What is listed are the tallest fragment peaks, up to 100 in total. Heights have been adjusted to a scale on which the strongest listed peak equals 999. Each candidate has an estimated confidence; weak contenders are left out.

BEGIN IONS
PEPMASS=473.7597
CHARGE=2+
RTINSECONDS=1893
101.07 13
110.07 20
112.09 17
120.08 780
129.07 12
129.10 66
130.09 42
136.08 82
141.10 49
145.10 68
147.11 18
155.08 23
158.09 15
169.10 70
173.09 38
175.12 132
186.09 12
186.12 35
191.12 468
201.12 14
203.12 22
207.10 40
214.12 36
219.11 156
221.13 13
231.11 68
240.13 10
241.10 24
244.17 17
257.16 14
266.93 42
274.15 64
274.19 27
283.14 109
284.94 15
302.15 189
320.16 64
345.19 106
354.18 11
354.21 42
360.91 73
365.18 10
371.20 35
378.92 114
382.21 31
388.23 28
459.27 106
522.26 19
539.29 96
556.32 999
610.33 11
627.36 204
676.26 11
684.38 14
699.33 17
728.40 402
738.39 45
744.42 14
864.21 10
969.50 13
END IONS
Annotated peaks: 175.12 is y(1) +R; 274.19 is y(2) +V; 388.23 is y(3) +N; 459.27 is y(4) +A; 556.32 is y(5) +P; 627.36 is y(6) +A; 728.40 is y(7) +T; 219.11 is b(2) +AF; 320.16 is b(3) +T; 158.09 is y(1)-NH3; 257.16 is y(2)-NH3; 371.20 is y(3)-NH3; 539.29 is y(5)-NH3; 610.33 is y(6)-NH3; 302.15 is b(3)-H2O; 191.12 is a(2); 141.10 is internal AP-CO; 145.10 is internal TA-CO; 155.08 is internal TA-H2O; 169.10 is internal AP; 173.09 is internal TA; 186.09 is internal AN; 186.12 is internal NV-CO; 214.12 is internal NV; 240.13 is internal APA; 283.14 is internal PAN; 354.18 is internal APAN; 382.21 is internal PANV; 112.09 is immonium R-NH3; 120.08 is immonium F
Top hit: AFTAPANVR
Est. probability: 99%
Alternative assignments: n/a
Molecular formula: C42H67N13O12 | Calculated mass: 945.5032 Da | Explained intensity: 80% | Observed mass: 945.505 Da | Peptide ends: one end was not made by the enzyme

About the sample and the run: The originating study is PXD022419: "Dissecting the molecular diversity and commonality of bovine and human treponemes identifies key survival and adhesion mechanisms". The sample: material: cell pellet. Enzyme used for proteolysis: trypsin. Measured on Q Exactive.